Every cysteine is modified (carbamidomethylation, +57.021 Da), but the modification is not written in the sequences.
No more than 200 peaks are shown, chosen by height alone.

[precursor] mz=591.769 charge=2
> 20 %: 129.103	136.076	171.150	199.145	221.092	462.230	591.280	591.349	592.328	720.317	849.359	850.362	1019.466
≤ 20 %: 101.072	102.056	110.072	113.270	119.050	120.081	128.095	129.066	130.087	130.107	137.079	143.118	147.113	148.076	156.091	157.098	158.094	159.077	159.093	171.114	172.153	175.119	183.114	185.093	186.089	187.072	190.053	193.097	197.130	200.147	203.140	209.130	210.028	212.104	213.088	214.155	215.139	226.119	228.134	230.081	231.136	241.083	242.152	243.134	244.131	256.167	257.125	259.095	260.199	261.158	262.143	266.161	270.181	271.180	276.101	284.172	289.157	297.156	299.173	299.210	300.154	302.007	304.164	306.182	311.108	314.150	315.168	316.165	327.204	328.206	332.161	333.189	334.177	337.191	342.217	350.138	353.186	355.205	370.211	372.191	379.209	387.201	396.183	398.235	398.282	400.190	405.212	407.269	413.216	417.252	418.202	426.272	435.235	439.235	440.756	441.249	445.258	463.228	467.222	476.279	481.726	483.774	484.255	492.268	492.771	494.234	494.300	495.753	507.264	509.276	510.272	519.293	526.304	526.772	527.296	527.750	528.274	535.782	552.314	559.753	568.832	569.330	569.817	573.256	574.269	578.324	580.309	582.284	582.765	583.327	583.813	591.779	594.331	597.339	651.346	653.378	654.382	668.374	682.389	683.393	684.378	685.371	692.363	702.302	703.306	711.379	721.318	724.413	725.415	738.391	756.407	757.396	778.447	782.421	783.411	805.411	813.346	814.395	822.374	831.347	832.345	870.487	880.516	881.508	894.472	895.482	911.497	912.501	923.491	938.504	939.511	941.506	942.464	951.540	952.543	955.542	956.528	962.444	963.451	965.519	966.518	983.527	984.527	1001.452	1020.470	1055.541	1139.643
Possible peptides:
  YGIEEEGTER (0.99)
Chemical formula: C49H75N13O21 | Matched intensity: 32% | Bond coverage: 8 of 9 | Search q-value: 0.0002 | Protein: Obscurin (OBSCN, Q5VST9) | Residues: 378-387 | Precursor neutral mass: 1181.523 Da | Order taken from the database: none
Peak identities: {"102.056": "imm E", "136.076": "imm Y", "137.079": "imm Y M+1", "158.094": "y1-NH3", "175.119": "y1", "193.097": "a2", "221.092": "b2", "300.154": "int GIE", "304.164": "y2", "306.182": "a3", "316.165": "b3-H2O", "334.177": "b3", "387.201": "y3-H2O", "405.212": "y3", "462.230": "y4", "481.726": "y8(2+)", "582.765": "parent-H2O(2+)", "702.302": "y6-H2O", "703.306": "y6-H2O M+1", "720.317": "y6", "721.318": "y6 M+1", "831.347": "y7-H2O", "832.345": "y7-H2O M+1", "849.359": "y7", "850.362": "y7 M+1", "962.444": "y8", "963.451": "y8 M+1", "1001.452": "y9-H2O", "1019.466": "y9", "1020.470": "y9 M+1"}

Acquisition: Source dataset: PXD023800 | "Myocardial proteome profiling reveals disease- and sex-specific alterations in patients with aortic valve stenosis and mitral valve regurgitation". The biological source of the sample is Homo sapiens. Sample conditions: run type: pooled QC; method: Q Exactive HF-X, label-free data-dependent acquisition, unfractionated. The digesting enzyme was trypsin. Fragmented by HCD.